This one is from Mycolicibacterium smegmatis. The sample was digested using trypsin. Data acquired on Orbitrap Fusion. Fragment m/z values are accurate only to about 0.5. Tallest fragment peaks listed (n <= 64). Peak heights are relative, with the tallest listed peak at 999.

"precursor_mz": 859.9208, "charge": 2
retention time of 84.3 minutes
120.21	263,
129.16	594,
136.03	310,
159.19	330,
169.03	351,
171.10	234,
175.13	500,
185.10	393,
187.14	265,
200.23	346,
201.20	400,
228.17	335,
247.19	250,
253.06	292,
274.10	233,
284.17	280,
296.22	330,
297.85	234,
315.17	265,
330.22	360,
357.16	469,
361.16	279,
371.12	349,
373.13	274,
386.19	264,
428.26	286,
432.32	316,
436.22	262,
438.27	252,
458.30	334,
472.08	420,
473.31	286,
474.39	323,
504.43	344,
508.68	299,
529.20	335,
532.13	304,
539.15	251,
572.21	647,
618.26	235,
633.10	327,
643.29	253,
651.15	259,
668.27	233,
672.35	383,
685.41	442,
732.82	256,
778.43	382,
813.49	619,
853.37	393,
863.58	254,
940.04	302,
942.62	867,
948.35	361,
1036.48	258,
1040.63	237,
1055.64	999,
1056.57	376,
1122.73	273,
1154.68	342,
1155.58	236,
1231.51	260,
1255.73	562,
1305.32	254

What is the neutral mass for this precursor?
1717.827 Da, which is the difference m/z − 1.00728 multiplied by 2.

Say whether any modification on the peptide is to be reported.
Modifications to report: none.

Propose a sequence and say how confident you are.
GDSGFTVLEQLGGPGER
How sure: 99%

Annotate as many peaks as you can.
175.13 → y1
361.16 → y3
458.30 → y4
572.21 → y6
685.41 → y7
813.49 → y8
942.62 → y9
472.08 → y9++
1055.64 → y10
1154.68 → y11
1255.73 → y12
436.22 → a5
120.21 → imm(F)
1056.57 → y10 iso1
1155.58 → y11 iso1

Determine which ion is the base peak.
m/z 1055.64 is due to y10, that is, the last 10 residues (LEQLGGPGER), charge 1+.